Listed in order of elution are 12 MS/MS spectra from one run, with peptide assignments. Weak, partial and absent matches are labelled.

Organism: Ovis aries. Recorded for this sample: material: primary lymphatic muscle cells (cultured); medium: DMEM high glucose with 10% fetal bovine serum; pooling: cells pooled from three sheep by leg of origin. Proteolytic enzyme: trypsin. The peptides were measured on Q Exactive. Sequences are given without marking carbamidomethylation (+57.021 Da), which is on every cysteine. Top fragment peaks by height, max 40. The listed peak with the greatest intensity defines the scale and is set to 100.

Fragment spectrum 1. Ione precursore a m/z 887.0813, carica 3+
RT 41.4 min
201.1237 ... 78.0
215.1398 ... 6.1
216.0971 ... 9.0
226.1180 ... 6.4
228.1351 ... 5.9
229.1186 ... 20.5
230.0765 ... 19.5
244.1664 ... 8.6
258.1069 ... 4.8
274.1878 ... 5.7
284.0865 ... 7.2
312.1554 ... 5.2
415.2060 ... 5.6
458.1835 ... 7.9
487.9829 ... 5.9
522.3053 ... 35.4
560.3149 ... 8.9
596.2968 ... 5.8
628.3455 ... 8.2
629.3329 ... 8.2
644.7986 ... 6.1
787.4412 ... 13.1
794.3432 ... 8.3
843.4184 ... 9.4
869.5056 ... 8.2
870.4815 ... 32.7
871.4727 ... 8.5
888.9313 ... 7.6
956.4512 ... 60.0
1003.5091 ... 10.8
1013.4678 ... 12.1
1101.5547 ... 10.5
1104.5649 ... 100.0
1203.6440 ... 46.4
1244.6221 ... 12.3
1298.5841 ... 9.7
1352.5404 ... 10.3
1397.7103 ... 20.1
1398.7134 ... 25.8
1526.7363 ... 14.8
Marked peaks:
m/z 201.1237: a2
m/z 216.0971: internal SQ
m/z 228.1351: internal IN
m/z 229.1186: b2
m/z 230.0765: internal ND
m/z 258.1069: internal AEG
m/z 274.1878: y2
m/z 458.1835: b4
m/z 560.3149: y5
m/z 787.4412: y7
m/z 1003.5091: y9
m/z 1013.4678: y19-NH3^2
m/z 1104.5649: y10
m/z 1203.6440: y11
m/z 1397.7103: y13
m/z 1398.7134: y13 isotope
m/z 1526.7363: y14
Sequence: DINDASQTESAEGHVTSENLGQTVR via the M+1 peak (confidence 0.90)
Protein's organism: Ovis aries; Precursor neutral mass: 2658.222 Da (M+1 peak); Residues whose order the peaks leave open: D1-I2, N3-D4, A5-A11, G13-H14, S17-E18, N19-L20, G21-T23, V24-R25

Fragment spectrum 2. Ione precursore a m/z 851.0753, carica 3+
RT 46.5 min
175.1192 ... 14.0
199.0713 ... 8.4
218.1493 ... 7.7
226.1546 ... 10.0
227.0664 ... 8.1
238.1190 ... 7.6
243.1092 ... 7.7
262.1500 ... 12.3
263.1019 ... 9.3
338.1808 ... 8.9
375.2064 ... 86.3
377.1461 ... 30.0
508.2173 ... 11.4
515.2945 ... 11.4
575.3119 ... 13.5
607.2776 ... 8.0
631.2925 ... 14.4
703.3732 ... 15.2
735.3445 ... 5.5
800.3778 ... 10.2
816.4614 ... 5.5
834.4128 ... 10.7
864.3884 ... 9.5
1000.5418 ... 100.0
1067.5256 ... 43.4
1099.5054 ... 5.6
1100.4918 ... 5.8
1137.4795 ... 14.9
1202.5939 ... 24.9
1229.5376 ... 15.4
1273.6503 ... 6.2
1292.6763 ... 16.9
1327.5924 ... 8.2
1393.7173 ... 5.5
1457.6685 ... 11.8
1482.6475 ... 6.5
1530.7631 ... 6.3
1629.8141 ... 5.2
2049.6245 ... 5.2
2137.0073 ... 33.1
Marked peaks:
m/z 175.1192: y1
m/z 262.1500: y2
m/z 508.2173: internal PSADH
m/z 575.3119: y5
m/z 703.3732: y6
m/z 816.4614: y7
m/z 1000.5418: y9
m/z 1202.5939: y11
m/z 1273.6503: y12
m/z 1530.7631: y14
m/z 1629.8141: y15
m/z 2137.0073: y20
Sequence: TGSPAPSADHVQEASDPSLQALESR via the M+1 peak (confidence 0.90)
Precursor neutral mass: 2550.204 Da (M+1 peak); Residues whose order the peaks leave open: T1-A5, P6-H10, Q12-E13, S15-D16, P17-S18, A21-E23

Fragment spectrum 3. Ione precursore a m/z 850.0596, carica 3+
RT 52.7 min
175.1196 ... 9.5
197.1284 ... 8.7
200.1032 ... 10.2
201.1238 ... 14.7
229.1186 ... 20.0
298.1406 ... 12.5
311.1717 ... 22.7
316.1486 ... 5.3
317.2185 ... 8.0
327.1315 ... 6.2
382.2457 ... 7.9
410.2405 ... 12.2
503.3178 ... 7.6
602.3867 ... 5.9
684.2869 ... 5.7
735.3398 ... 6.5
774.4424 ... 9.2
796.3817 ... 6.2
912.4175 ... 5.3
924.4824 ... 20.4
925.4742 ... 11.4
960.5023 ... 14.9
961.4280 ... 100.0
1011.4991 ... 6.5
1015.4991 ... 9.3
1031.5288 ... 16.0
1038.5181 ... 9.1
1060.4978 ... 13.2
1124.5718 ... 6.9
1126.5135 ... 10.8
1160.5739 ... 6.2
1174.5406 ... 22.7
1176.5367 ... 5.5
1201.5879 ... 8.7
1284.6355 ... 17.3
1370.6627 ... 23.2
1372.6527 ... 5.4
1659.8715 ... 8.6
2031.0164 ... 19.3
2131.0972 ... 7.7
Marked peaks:
m/z 200.1032: b2
m/z 298.1406: internal TVD-H2O
m/z 316.1486: internal TVD
m/z 317.2185: y3
m/z 503.3178: y5
m/z 602.3867: y6
m/z 774.4424: y8
m/z 912.4175: b8
m/z 960.5023: y10
m/z 1011.4991: b9
m/z 1031.5288: y11
m/z 1126.5135: b10
m/z 1160.5739: y12
m/z 1174.5406: y22^2
Sequence: AQEPTHFTVDCTEAGEGDVSVGIK via the M+1 peak (confidence 0.90)
Precursor neutral mass: 2547.157 Da (M+1 peak); Residues whose order the peaks leave open: A1-Q2, E3-T8, C11-T12, G15-E16, G17-D18, S20-V21, G22-K24

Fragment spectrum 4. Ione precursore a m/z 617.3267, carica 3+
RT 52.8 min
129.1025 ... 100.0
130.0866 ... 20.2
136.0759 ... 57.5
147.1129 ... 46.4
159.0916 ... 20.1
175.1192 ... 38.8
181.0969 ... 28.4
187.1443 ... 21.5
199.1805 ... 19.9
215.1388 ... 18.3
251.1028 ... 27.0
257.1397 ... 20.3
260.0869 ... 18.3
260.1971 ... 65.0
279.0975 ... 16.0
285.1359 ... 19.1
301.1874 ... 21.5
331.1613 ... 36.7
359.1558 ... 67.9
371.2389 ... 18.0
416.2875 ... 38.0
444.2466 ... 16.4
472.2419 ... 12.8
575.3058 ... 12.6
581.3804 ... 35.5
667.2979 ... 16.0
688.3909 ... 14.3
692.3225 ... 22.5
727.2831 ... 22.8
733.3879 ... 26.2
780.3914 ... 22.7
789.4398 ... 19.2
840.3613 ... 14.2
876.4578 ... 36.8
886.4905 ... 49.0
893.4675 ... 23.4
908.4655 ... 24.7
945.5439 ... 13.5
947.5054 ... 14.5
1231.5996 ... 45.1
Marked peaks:
m/z 129.1025: y1-H2O
m/z 130.0866: y1-NH3
m/z 136.0759: imm(Y)
m/z 147.1129: y1
m/z 260.1971: y2
m/z 575.3058: y5
m/z 688.3909: y6
m/z 692.3225: b6
m/z 789.4398: y7
m/z 886.4905: y8
Sequence: VKGEYDVTAPTLEGELK via the M+1 peak (confidence 0.90)
Precursor neutral mass: 1848.958 Da (M+1 peak); Residues whose order the peaks leave open: V1-D6, V7-A9, E13-E15

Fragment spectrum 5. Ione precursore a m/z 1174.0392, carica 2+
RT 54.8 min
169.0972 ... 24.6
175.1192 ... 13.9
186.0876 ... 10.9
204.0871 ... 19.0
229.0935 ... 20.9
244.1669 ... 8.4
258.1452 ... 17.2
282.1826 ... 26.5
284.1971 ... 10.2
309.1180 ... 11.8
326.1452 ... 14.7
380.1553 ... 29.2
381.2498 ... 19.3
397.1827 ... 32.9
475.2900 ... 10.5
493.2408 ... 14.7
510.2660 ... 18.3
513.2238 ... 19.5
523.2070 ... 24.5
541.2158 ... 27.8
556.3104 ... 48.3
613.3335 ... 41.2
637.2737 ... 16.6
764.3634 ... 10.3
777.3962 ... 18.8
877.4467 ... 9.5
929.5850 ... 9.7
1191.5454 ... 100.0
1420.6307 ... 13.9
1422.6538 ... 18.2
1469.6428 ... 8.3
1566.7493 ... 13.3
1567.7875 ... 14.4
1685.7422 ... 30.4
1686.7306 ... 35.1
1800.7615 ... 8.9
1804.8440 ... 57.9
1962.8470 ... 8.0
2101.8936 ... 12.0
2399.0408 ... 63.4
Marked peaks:
m/z 186.0876: b2
m/z 258.1452: y2-NH3
m/z 475.2900: y4
m/z 513.2238: a5
m/z 523.2070: b5-H2O
m/z 541.2158: b5
m/z 764.3634: y6
m/z 877.4467: y7
m/z 1422.6538: y12
m/z 1804.8440: y16
Sequence: GQMSHPGEVCSALNLCESLQK via the M+2 peak (confidence 0.90)
Precursor neutral mass: 2346.064 Da (M+2 peak); Residues whose order the peaks leave open: G1-Q2, M3-H5, P6-V9, C10-N14, C16-E17, S18-K21

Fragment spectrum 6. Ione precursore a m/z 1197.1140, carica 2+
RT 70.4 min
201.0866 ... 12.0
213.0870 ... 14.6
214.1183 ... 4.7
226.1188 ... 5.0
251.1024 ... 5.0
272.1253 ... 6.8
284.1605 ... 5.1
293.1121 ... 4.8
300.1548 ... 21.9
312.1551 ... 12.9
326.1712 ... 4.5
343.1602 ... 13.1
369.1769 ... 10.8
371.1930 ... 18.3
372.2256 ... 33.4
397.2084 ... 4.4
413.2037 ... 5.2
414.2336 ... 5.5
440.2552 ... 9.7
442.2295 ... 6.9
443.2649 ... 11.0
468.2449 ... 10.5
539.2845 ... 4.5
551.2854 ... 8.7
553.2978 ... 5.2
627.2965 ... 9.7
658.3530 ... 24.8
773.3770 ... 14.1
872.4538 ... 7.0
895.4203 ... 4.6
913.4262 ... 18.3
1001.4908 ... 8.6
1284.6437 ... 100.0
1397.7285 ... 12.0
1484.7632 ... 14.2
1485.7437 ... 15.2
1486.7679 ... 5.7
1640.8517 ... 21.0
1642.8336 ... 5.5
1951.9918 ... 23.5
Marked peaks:
m/z 201.0866: b2
m/z 213.0870: internal PD
m/z 226.1188: internal APG
m/z 272.1253: internal DVG
m/z 284.1605: internal PSV
m/z 300.1548: b3
m/z 312.1551: internal PDV
m/z 369.1769: internal PDVG
m/z 371.1930: b4
m/z 372.2256: y4
m/z 413.2037: internal PSVE
m/z 414.2336: a5
m/z 442.2295: b5
m/z 443.2649: y5
m/z 468.2449: internal PDVGV
m/z 539.2845: b6
m/z 627.2965: internal PSVEVD
m/z 658.3530: y7
m/z 773.3770: y8
m/z 872.4538: y9
m/z 1001.4908: y10
m/z 1284.6437: y13
m/z 1397.7285: y14
m/z 1484.7632: y15
m/z 1640.8517: y17
m/z 1951.9918: y20
Sequence: AEVAAPDVGVSLPSVEVDSQAPGAK (confidence 0.75); or other (confidence 0.25)
Precursor neutral mass: 2392.213 Da

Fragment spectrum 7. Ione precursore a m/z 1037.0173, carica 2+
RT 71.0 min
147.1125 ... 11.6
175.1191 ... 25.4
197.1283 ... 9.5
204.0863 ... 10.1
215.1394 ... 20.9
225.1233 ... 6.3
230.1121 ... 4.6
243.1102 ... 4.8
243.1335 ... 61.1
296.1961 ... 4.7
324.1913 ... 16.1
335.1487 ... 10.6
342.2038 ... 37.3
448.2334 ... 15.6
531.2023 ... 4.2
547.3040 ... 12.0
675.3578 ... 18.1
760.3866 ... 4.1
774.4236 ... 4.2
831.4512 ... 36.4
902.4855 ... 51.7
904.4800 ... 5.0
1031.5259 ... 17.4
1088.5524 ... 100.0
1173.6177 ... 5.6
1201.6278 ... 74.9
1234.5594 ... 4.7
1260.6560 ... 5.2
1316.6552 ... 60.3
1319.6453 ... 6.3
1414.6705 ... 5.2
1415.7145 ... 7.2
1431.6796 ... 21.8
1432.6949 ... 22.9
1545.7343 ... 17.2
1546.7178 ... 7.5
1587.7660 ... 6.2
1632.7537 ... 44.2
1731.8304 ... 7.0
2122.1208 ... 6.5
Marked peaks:
m/z 175.1191: y1
m/z 215.1394: a2
m/z 225.1233: b2-H2O
m/z 243.1335: b2
m/z 324.1913: b3-H2O
m/z 335.1487: y2
m/z 342.2038: b3
m/z 448.2334: y3
m/z 547.3040: y4
m/z 675.3578: y5
m/z 774.4236: y6
m/z 831.4512: y7
m/z 902.4855: y8
m/z 1031.5259: y9
m/z 1088.5524: y10
m/z 1201.6278: y11
m/z 1316.6552: y12
m/z 1414.6705: y13-NH3
m/z 1431.6796: y13
m/z 1432.6949: y13 isotope
m/z 1545.7343: y14
m/z 1632.7537: y15
m/z 1731.8304: y16
Sequence: ELVVSNN[Deamidated]DIGEAGVQVLCR (confidence 0.98)
Precursor neutral mass: 2072.020 Da; Residues whose order the peaks leave open: E1-L2

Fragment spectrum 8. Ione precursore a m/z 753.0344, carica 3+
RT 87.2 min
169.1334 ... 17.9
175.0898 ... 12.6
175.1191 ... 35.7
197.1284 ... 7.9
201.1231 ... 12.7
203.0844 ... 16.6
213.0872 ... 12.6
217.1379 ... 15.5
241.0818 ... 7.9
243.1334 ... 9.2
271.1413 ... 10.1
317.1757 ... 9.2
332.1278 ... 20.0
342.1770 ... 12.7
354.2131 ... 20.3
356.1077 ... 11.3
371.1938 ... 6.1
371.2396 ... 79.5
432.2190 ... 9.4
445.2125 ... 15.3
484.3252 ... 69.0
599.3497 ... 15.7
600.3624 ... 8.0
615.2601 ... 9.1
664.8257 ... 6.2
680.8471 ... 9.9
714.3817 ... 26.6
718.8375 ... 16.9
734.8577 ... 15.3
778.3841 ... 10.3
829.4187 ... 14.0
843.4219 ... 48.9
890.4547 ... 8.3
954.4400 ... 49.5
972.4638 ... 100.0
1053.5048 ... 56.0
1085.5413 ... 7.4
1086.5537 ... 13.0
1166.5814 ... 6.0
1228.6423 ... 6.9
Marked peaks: no assignments
Sequence: none found
Precursor neutral mass: 2256.081 Da

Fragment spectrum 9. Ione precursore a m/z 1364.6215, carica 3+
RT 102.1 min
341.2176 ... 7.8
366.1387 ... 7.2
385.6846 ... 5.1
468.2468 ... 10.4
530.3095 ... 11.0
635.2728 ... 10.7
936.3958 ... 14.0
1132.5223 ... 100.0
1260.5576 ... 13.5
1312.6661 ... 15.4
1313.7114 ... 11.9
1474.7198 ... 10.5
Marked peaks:
m/z 341.2176: internal VLQ
m/z 468.2468: internal PELQ
m/z 635.2728: y4
m/z 936.3958: y7
m/z 1132.5223: y9
m/z 1260.5576: y10
Sequence: EEVLQYCQEMYPELQITNVM[Oxidation]EANQPVSVDNWCR via the M+3 peak (confidence 0.30); or EEVLQYCQEM[Oxidation]YPELQITNVMEANQPVSVDNWCR via the M+3 peak (confidence 0.20); or other (confidence 0.50)
Same sequence; the site is what is uncertain.
Precursor neutral mass: 4090.843 Da (M+3 peak)

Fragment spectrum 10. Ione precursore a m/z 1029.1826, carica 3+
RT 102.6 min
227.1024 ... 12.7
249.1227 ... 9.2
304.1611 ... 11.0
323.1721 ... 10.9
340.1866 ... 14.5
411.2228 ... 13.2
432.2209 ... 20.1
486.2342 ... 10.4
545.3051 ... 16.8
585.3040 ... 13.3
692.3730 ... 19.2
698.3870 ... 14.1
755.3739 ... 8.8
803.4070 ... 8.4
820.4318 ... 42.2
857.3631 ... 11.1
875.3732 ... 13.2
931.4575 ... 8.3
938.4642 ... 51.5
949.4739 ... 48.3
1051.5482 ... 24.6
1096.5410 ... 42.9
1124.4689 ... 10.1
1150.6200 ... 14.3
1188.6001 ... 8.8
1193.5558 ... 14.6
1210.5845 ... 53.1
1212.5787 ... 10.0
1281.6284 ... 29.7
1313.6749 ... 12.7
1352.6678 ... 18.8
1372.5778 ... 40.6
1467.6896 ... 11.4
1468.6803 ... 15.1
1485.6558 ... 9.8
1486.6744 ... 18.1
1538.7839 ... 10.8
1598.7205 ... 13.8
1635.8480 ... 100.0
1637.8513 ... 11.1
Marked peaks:
m/z 323.1721: internal PPQ
m/z 340.1866: internal PEI
m/z 411.2228: internal PEIA
m/z 486.2342: internal PPQY
m/z 585.3040: internal PPQYV
m/z 698.3870: internal PPQYVL
m/z 755.3739: b7
m/z 938.4642: y8
m/z 1051.5482: y9
m/z 1150.6200: y10
m/z 1313.6749: y11
m/z 1538.7839: y13
m/z 1635.8480: y14
Sequence: NMPEIAVYP[Oxidation]AFEAPPQYVLPTYEMAVK via the M+1 peak (confidence 0.75); or NM[Oxidation]PEIAVYPAFEAPPQYVLPTYEMAVK via the M+1 peak (confidence 0.05); or other (confidence 0.20)
Same sequence; the site is what is uncertain.
Protein's organism: Ovis aries; Precursor neutral mass: 3084.526 Da (M+1 peak)

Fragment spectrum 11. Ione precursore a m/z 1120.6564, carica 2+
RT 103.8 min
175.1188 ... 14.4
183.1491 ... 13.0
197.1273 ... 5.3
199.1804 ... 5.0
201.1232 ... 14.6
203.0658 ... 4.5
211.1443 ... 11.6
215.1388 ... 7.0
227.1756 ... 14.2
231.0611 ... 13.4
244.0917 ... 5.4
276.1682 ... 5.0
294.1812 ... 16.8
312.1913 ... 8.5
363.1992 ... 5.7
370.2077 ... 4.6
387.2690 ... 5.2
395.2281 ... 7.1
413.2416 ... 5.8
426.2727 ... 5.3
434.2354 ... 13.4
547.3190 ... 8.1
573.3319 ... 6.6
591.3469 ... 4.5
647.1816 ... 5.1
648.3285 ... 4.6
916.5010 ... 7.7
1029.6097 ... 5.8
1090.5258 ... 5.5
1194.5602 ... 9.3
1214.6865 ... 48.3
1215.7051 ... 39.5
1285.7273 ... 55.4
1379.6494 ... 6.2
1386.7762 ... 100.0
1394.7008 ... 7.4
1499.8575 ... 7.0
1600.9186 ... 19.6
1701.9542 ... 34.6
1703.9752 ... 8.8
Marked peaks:
m/z 175.1188: y1
m/z 183.1491: internal PI-CO
m/z 197.1273: internal LT-H2O
m/z 199.1804: a2
m/z 211.1443: internal PI
m/z 215.1388: internal LT
m/z 227.1756: b2
m/z 276.1682: y2
m/z 294.1812: internal LTP-H2O
m/z 312.1913: internal LTP
m/z 363.1992: y3
m/z 370.2077: internal QIQ
m/z 413.2416: internal TPIT
m/z 426.2727: internal QLLA
m/z 434.2354: y4
m/z 547.3190: y5
m/z 1029.6097: y9
m/z 1214.6865: y11
m/z 1285.7273: y12
m/z 1386.7762: y13
m/z 1499.8575: y14
m/z 1600.9186: y15
m/z 1701.9542: y16
Sequence: LLTPITTLTAGQIQQLLASTR via the M+1 peak (confidence 0.99)
Precursor neutral mass: 2239.298 Da (M+1 peak); Residues whose order the peaks leave open: T3-I5, G11-Q12, I13-L16

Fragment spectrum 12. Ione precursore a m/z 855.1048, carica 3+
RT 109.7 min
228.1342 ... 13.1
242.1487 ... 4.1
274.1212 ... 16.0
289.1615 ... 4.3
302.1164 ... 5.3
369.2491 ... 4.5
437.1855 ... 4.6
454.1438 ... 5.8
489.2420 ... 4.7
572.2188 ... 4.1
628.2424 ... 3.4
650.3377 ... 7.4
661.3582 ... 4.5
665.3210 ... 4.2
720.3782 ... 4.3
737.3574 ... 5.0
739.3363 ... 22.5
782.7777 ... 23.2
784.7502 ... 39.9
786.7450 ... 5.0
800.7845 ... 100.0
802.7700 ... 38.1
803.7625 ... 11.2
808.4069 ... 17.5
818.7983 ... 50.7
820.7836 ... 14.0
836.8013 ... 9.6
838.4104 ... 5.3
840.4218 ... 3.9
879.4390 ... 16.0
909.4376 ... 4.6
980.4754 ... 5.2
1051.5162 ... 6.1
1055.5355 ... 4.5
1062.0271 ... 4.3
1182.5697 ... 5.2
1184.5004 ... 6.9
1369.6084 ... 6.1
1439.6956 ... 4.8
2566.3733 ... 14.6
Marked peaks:
m/z 289.1615: y2
m/z 489.2420: y4
m/z 739.3363: y6
m/z 838.4104: y7
m/z 909.4376: y8
m/z 1184.5004: y10
Sequence: IGIASQALGIAQAALDCAVSYAENR via the M+1 peak (confidence 0.90)
Precursor neutral mass: 2562.293 Da (M+1 peak); Residues whose order the peaks leave open: I1-L15, D16-C17, S20-Y21, A22-E23, N24-R25